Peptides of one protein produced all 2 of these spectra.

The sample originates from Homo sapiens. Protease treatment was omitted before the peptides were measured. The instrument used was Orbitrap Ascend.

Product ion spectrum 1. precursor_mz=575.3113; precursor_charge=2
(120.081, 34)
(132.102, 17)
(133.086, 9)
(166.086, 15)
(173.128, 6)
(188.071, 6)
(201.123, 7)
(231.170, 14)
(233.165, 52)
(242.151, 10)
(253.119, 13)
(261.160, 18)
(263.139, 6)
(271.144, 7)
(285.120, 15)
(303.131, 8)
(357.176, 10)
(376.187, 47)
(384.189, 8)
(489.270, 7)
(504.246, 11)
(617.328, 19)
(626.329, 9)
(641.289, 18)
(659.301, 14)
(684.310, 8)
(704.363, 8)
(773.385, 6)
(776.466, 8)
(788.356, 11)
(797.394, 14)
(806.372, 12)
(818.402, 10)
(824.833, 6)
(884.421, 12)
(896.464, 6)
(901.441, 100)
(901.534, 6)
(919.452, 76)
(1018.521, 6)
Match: IFDLQSNTVL (99%)
Assignments: b8-18 = 901.441 | b8 = 919.452 | a2 = 233.165 | b3 = 376.187 | imm(F) = 120.081 | b5 = 617.328 | b2 = 261.160 | y1 = 132.102 | SNT-18 internal = 285.120 | y2 = 231.170 | FDLQ internal = 504.246 | LQ internal = 242.151 | b7 = 818.402 | DLQ internal = 357.176 | SNT internal = 303.131 | b6 = 704.363 | TV internal = 201.123 | b4 = 489.270 | b9 = 1018.521 | TV-28 internal = 173.128

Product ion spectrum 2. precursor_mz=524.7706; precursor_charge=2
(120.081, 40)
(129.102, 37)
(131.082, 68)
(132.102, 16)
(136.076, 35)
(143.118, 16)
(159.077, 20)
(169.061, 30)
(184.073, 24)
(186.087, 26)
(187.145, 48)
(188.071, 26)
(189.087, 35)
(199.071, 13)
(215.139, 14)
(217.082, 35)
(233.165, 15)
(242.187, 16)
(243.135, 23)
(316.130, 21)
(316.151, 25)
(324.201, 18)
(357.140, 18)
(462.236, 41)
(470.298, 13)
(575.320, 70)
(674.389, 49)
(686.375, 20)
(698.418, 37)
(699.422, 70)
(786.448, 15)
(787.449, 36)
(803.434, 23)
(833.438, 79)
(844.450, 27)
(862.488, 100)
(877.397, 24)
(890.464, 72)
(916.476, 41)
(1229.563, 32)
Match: SASEVLKEW (99%)
Assignments: y7 = 890.464 | y4 = 575.320 | a2 = 131.082 | y5 = 674.389 | y3 = 462.236 | b8 = 844.450 | SEV internal = 316.151 | y6 = 803.434 | y2-18 = 316.130 | b2 = 159.077 | b4-18 = 357.140 | EVLK internal = 470.298

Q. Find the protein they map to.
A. Spermatogenesis-associated serine-rich protein 2 (SPATS2, Q86XZ4).

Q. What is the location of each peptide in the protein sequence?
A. IFDLQSNTVL (14-23), SASEVLKEW (73-81).

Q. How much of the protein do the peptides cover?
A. 19 of 545 residues covered (3%).